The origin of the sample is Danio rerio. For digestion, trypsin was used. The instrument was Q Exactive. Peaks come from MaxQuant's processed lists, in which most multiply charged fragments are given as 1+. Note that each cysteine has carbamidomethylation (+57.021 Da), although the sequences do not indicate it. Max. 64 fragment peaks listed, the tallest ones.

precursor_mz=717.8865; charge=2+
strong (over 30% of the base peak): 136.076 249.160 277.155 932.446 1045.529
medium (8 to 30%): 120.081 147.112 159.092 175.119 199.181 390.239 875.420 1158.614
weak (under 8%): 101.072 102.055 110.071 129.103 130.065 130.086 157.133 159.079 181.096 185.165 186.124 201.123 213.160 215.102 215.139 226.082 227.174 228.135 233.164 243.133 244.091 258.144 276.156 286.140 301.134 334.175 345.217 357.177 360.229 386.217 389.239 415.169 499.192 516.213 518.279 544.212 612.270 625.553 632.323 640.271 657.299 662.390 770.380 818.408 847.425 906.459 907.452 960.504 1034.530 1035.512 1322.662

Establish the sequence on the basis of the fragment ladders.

Taking the precursor at m/z 717.8865 with its charge of 2+, we get a neutral mass of 1433.758 Da.

y fragments, read from the C-terminus, starting with one water and one proton (19.018):
y1 147.112: +128.094 = K
y2 276.156: +129.044 = E
y3 389.239: +113.083 = L/I
y4 518.279: +129.040 = E
y5 632.323: +114.044 = N
y6 818.408: +186.085 = W
y7 875.420: +57.012 = G
y8 932.446: +57.026 = G
y9 1045.529: +113.083 = L/I
y10 1158.614: +113.085 = L/I
Final y -> MH+: 276.15 = a gap that could be L/I + Y

The b series goes from the N-terminus, and its starting value is a proton (1.007):
b2 277.155: +276.148 = a gap that could be L/I + Y
b3 390.239: +113.084 = L/I

What the steps support is <276.148>LLGGWNELEK; they leave the rest open. Mass does not tell L from I, so L stands for either.

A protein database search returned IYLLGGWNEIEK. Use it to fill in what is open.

IY accounts for the 276.148 gap (calc. 276.147).
Calculated mass 1433.755 Da; observed 1433.758 Da.

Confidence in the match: 99%
Peaks accounted for:
- y_1+, 147.112
- y_2+, 276.156
- y_3+, 389.239
- y_4+, 518.279
- y_5+, 632.323
- y_6+, 818.408
- y_7+, 875.420
- y_8+, 932.446
- y_9+, 1045.529
- y_10+, 1158.614
- b_2+, 277.155
- b_3+, 390.239
- y_1-H2O+, 129.103
- y_1-NH3+, 130.086
- y_2-H2O+, 258.144
- a_2+, 249.160
- internal LL-CO, 199.181
- internal EI-CO, 215.139
- internal NE-H2O, 226.082
- internal LL, 227.174
- internal LGG, 228.135
- internal EI, 243.133
- internal NE, 244.091
- internal NEI, 357.177
- internal GGWN, 415.169
- imm(E), 102.055
- imm(Y), 136.076
- imm(W), 159.092